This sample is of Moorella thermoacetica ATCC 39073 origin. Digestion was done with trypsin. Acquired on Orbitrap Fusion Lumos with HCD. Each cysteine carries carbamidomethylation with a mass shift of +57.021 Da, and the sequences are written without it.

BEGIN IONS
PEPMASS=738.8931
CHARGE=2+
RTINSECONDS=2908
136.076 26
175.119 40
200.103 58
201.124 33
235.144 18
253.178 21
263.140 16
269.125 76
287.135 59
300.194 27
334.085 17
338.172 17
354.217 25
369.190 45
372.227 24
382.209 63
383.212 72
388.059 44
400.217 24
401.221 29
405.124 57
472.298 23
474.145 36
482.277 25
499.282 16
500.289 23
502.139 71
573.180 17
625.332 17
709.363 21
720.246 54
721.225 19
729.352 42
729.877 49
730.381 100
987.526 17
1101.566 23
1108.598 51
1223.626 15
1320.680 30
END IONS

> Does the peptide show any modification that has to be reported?
No.

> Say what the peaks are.
175.119,y1
625.332,y5
1108.598,y9
1223.626,y10
1320.680,y11
369.190,b3
482.277,b4
730.381,parent-NH3²⁺
136.076,imm(Y)

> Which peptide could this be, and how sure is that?
RPDIIQESSYLR (prob. 99%)